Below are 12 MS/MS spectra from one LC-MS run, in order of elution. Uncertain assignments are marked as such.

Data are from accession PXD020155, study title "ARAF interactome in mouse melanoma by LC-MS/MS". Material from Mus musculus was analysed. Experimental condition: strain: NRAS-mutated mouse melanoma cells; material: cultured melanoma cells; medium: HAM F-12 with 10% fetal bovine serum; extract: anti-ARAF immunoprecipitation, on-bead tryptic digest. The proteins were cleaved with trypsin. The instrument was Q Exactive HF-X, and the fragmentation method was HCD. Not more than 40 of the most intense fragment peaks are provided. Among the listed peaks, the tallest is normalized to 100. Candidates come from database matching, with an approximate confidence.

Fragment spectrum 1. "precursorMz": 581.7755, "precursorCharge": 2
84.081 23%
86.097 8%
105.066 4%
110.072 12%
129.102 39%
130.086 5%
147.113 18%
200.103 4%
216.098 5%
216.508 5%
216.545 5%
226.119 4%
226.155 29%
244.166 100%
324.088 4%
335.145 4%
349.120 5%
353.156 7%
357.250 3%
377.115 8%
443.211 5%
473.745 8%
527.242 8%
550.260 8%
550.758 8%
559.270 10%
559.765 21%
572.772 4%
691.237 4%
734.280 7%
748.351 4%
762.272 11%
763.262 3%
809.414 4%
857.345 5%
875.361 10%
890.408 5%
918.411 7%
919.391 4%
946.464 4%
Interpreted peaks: y2+ 244.166 | y1-H2O+ 129.102 | y2-H2O+ 226.155 | imm K-NH3 84.081 | y1+ 147.113 | imm H 110.072 | imm L/I 86.097 | b3+ 353.156 | y1-NH3+ 130.086 | b2+ 216.098 | b3-H2O+ 335.145 | p-H2O++ 572.772 | b9+ 919.391 | y3+ 357.250
Suggested sequence: SQHAADTALPK with an aluminium ion in place of three protons (+23.958 Da) (unlocalised)
Posterior probability: 90%
Species: Mus musculus

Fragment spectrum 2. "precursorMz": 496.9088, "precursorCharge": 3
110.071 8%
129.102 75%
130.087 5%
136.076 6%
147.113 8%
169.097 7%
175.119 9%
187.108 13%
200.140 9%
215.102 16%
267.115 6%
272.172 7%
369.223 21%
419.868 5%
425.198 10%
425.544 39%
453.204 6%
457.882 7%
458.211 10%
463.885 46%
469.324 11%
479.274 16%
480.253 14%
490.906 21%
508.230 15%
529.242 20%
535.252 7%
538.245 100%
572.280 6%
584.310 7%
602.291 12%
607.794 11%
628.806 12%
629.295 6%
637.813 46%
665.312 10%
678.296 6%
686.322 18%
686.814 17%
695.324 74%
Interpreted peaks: y9++ 538.245 | y12++ 695.324 | y11++ 637.813 | y12+++ 463.885 | y11+++ 425.544 | p-H2O+++ 490.906 | y3+ 369.223 | y9-H2O++ 529.242 | y12-H2O++ 686.322 | y12-NH3++ 686.814 | b2+ 215.102 | y4-H2O+ 479.274 | y4-NH3+ 480.253 | a2+ 187.108 | y10++ 602.291 | y11-H2O++ 628.806 | int(AK) 200.140 | y1+ 175.119 | y2+ 272.172 | y5+ 584.310 | y11-NH3++ 629.295 | b8++ 453.204
Suggested sequence: VDAKPEVQSQPPR, carrying a calcium ion in place of two protons (+37.947 Da) at an undetermined site
Posterior probability: 90%
Species: Mus musculus

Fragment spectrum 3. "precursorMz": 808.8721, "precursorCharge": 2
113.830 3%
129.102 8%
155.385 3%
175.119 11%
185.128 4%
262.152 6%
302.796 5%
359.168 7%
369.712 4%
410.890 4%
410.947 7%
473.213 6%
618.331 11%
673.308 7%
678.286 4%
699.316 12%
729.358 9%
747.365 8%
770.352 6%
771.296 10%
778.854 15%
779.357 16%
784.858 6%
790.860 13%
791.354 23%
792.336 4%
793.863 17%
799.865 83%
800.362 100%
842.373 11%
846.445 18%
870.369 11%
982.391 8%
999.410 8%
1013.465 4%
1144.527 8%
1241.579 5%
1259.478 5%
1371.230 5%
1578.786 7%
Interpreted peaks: p-NH3++ 800.362 | p-H2O++ 799.865 | y7+ 846.445 | a9+ 842.373 | b7+ 618.331 | y1+ 175.119 | b9+ 870.369 | b8+ 771.296 | y6-H2O+ 729.358 | y8-NH3+ 982.391 | y6+ 747.365 | b10+ 999.410 | y3-NH3+ 359.168 | y4-NH3+ 473.213 | y2+ 262.152 | b2+ 185.128
Suggested sequence: ALAAAGYDVEKNNSR plus a calcium ion in place of two protons (+37.947 Da), site not determined
Posterior probability: 90%

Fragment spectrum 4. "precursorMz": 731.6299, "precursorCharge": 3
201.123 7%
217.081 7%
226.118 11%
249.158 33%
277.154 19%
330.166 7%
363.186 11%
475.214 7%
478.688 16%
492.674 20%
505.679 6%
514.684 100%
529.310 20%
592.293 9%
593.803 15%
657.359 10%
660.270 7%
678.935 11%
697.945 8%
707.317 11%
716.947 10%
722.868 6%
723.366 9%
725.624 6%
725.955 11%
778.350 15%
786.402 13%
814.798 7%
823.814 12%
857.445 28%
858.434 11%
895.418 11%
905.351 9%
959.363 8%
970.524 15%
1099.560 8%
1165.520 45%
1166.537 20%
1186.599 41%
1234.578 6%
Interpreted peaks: y11+ 1165.520 | y16++ 823.814 | p-NH3+++ 725.955 | y3+ 363.186 | y17++ 905.351 | y21+++ 697.945 | p-H2O+++ 725.624
Suggested sequence: TGGPAYGPSSDPSTASETESEK plus a calcium ion in place of two protons (+37.947 Da), site not determined
Posterior probability: 40%

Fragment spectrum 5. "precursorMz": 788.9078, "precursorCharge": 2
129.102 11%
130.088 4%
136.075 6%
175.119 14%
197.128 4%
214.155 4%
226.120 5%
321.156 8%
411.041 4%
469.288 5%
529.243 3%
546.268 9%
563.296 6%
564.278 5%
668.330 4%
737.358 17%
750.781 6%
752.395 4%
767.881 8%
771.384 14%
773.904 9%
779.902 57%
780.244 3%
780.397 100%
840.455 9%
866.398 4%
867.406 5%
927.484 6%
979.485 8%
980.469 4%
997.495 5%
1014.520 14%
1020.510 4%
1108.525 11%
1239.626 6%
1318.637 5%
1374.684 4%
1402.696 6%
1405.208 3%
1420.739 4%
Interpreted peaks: p-NH3++ 780.397 | p-H2O++ 779.902 | y6+ 737.358 | y1+ 175.119 | b9+ 1014.520 | y9+ 1108.525 | b7+ 840.455 | y4-NH3+ 546.268 | y8+ 979.485 | y2-NH3+ 321.156 | y4+ 563.296 | b11+ 1239.626 | b12+ 1402.696 | b8+ 927.484 | imm Y 136.075 | b9-NH3+ 997.495 | b4+ 469.288 | y11-NH3+ 1318.637 | int(PQ) 226.120 | a2+ 214.155 | y7+ 866.398 | y11++ 668.330
Suggested sequence: QLAREIESSPQYR
Posterior probability: 99%
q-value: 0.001 | Species: Mus musculus | Order taken from the database: Q1-L2, A3-R4, P10-Q11

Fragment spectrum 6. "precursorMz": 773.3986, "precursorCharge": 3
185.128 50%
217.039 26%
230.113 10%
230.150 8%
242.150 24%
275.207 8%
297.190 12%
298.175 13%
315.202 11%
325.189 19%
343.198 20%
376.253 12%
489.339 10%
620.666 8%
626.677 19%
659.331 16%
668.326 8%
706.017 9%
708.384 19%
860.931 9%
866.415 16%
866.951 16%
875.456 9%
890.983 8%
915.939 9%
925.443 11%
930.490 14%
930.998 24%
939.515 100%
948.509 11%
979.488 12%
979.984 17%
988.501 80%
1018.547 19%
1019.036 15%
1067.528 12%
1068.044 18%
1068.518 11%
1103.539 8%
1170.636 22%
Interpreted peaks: y18-H3PO4++ 939.515 | y18++ 988.501 | b2+ 185.128 | b3+ 242.150 | y10+ 1170.636 | b4+ 343.198 | y20-H3PO4++ 1018.547 | b4-H2O+ 325.189 | y18-NH3++ 979.984 | y20++ 1067.528 | y18-H2O++ 979.488 | y3+ 376.253 | a4+ 315.202 | int(AGT) 230.113 | y4+ 489.339 | y15++ 860.931 | y17-H3PO4++ 890.983 | int(TK) 230.150 | y2+ 275.207
Suggested sequence: IAGTPGTGGRLS(ph)PENNQVLTKK
Posterior probability: 80%

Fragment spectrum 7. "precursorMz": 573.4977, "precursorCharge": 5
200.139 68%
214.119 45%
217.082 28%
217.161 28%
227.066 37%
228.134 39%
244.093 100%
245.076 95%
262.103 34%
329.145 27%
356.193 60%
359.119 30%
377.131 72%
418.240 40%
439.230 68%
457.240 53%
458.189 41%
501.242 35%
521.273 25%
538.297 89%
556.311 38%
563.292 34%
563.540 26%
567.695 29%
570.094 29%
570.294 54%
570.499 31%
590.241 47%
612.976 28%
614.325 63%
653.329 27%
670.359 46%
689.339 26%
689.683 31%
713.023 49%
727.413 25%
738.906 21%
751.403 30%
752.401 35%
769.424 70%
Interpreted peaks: no assignments
Suggested sequence: no confident match

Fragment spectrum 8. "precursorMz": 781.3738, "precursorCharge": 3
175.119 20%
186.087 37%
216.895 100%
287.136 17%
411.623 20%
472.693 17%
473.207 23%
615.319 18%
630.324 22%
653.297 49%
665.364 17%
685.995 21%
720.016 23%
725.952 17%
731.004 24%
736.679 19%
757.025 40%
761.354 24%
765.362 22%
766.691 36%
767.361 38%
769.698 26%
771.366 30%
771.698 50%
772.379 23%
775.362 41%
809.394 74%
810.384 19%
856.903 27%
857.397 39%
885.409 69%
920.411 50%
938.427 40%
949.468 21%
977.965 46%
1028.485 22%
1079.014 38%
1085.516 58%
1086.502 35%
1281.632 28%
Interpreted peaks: no assignments
Suggested sequence: none found

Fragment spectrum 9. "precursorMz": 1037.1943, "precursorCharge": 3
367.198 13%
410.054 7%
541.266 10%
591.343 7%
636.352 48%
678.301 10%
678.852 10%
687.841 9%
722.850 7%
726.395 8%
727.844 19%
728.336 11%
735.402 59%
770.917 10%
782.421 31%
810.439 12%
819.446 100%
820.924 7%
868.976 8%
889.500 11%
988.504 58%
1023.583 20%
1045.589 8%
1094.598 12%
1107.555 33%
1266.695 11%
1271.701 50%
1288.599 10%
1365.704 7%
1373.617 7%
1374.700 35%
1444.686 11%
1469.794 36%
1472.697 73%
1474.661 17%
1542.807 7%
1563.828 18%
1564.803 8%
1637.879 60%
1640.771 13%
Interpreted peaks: y16++ 819.446 | b14+ 1472.697 | y16+ 1637.879 | y14++ 735.402 | y12+ 1271.701 | y12++ 636.352 | y14+ 1469.794 | b14-H3PO4+ 1374.700 | b11-H3PO4+ 1107.555 | b14-H2O++ 727.844 | int(PAPT) 367.198 | b16+ 1640.771 | y16-H2O++ 810.439 | b14-NH3++ 728.336 | y8+ 889.500 | a14+ 1444.686 | y15++ 770.917 | b13-H2O++ 678.301 | y14-H2O++ 726.395 | y10+ 1045.589 | y17++ 868.976 | b16-H3PO4+ 1542.807 | y5+ 591.343 | b13+ 1373.617 | y27-H2O++ 1365.704
Suggested sequence: S(ph)PPVSVNRNSSPAVPAPTPEGVQAVNTTKK
Posterior probability: 35%
Other contenders: SPPVSVNRNSS(ph)PAVPAPTPEGVQAVNTTKK (30%); SPPVS(ph)VNRNSSPAVPAPTPEGVQAVNTTKK (10%); SPPVSVNRNS(ph)SPAVPAPTPEGVQAVNTTKK (10%)
These differ only in where the modification sits.
Species: Mus musculus

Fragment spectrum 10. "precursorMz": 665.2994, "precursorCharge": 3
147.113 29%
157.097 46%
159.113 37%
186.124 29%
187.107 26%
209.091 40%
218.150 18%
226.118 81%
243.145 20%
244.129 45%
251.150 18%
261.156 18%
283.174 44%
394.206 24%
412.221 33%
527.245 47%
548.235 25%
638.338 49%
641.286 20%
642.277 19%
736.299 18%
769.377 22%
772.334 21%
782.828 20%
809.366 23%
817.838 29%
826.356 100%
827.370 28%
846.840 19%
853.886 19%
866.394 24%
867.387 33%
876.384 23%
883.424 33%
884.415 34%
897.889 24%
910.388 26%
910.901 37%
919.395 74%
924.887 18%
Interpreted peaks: y16++ 826.356 | b3-H2O+ 226.118 | y18++ 919.395 | b2+ 157.097 | b3+ 244.129 | int(VS-CO) 159.113 | b5-H2O+ 412.221 | y1+ 147.113 | y16-NH3++ 817.838 | y18-H2O++ 910.388 | int(VS) 187.107 | y15++ 782.828 | y2-H2O+ 243.145 | y2+ 261.156
Suggested sequence: GVSVSSGTGLPDMTGSVYNK and a calcium ion in place of two protons (+37.947 Da), position not fixed by the fragments
Posterior probability: 40%

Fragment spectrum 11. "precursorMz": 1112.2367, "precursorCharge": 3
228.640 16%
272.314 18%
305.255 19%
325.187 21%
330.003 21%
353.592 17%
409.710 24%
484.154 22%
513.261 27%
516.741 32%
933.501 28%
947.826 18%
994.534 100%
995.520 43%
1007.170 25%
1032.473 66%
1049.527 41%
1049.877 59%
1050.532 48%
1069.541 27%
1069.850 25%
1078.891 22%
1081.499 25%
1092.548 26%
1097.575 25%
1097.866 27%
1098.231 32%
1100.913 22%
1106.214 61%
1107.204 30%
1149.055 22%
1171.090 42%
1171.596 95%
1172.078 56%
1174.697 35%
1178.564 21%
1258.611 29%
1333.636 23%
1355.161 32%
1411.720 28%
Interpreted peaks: y9+ 994.534 | b23++ iso1 1171.596 | y20++ 1032.473 | p-H2O+++ 1106.214 | b23++ 1171.090 | b11+ 1174.697 | y26++ 1355.161 | b9+ 933.501 | y27++ 1411.720 | b5+ 513.261 | int(PQV) 325.187
Suggested sequence: TSPQVLGHILKPGTTESGALSLDPSHIGDLQK + a calcium ion in place of two protons (+37.947 Da) (site open)
Posterior probability: 40%

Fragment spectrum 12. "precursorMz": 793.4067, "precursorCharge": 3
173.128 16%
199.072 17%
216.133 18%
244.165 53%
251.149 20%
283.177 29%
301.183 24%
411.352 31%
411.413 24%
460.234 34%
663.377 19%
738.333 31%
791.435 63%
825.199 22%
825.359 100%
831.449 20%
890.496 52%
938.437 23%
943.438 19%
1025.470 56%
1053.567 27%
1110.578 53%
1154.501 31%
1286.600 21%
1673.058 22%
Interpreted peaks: y7+ 825.359 | b7+ 791.435 | y9+ 1025.470 | y2+ 244.165 | b10+ 1110.578 | b8+ 890.496 | y4+ 460.234 | y6+ 738.333 | y10+ 1154.501 | b9+ 1053.567 | y8+ 938.437 | int(IH) 251.149 | b6+ 663.377
Suggested sequence: IIHDLAQVYGLESISYDSEPK selected as M+1
Posterior probability: 99%
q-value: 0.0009 | Species: Mus musculus | Order taken from the database: I1-A6, Y16-D17, S18-E19, P20-K21